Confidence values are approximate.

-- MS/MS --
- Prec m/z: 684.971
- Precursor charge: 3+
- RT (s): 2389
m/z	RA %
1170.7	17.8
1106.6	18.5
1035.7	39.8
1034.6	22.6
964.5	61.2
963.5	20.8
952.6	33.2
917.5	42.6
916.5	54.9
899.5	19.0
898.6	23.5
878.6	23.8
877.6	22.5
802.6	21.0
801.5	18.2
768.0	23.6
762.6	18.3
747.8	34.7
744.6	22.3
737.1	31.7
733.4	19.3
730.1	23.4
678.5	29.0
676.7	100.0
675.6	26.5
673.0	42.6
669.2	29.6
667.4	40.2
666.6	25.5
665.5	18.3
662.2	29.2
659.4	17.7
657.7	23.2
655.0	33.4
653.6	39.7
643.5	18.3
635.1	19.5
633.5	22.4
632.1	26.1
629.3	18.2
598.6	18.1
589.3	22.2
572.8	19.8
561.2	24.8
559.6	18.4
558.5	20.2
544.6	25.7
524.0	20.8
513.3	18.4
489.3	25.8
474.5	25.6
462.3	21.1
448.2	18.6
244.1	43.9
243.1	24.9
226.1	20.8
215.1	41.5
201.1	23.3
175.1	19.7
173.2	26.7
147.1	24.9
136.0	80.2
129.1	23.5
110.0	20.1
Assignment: IEGC[+57.0215]DEYGNVN[+0.9840]GTVYHPK
Reliability: probable, 90%
Modifications: carbamidomethylation on C4 and deamidation on N11
Calculated monoisotopic mass: 2051.8895 Da
Backbone bonds with an ion: 9 of 17
Protein: Nuclease and tudor domain-containing protein (SND1, A0A125YS68)
Location: 258-275
Taxon: Toxoplasma gondii
Order not shown by the fragments: I1-E2, C4-E6, Y7-V10, V14-H16
Fragment annotation: 147.1 (y1+), 244.1 (y2+), 643.5 (y5+), 744.6 (y6+), 801.5 (y7+), 916.5 (y8+), 675.6 (y12++), 877.6 (y15++), 243.1 (b2+), 655.0 (b12++), 129.1 (y1-H2O+), 898.6 (y8-H2O+), 215.1 (a2+), 226.1 (y2-H2O+ or b2-NH3+), 110.0 (immonium H), 136.0 (immonium Y)

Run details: The sample comes from Toxoplasma gondii. Proteolysis: trypsin. Tandem mass spectra were obtained on Orbitrap Eclipse. Low-resolution MS/MS; allow 0.5 m/z on fragment masses.